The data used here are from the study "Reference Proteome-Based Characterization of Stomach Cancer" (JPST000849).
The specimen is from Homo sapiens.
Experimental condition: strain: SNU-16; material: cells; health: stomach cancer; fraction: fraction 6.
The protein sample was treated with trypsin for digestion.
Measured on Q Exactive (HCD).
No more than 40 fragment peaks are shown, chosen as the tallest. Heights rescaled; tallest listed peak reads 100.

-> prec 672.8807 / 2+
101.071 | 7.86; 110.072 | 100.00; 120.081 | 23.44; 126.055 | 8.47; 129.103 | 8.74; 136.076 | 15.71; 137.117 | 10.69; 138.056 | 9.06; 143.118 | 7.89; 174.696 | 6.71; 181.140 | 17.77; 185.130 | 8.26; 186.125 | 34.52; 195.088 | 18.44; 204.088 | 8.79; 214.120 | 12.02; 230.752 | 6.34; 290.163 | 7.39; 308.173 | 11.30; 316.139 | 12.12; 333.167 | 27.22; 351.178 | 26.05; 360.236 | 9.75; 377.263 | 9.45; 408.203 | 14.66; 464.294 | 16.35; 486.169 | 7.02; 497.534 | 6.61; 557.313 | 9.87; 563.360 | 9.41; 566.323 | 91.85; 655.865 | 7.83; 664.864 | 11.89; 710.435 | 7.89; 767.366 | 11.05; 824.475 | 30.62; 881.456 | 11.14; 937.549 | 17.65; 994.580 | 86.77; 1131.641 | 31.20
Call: NVHGINFVSPVR[+6.0201]
Certainty: very strong
Modifications: a heavy SILAC label on R12; Chemical formula: C54[13C]6H95N19O16; Calculated monoisotopic mass: 1343.7405 Da; Precursor error: +4.7 ppm; Intensity explained: 75%; Backbone bonds with an ion: 9 of 11; Protein: Dipeptidyl peptidase 1 (CTSC, P53634); Species: Homo sapiens; Measured neutral mass: 1343.747 Da
Assignments: 181.140 is y(1); 377.263 is y(3); 464.294 is y(4); 563.360 is y(5); 710.435 is y(6); 824.475 is y(7); 994.580 is y(9); 1131.641 is y(10); 566.323 is y(10)^2; 214.120 is b(2); 351.178 is b(3); 408.203 is b(4); 360.236 is y(3)-NH3; 557.313 is y(10)-H2O^2; 333.167 is b(3)-H2O; 186.125 is a(2); 195.088 is int HG; 308.173 is int HGI; 110.072 is imm(H); 120.081 is imm(F)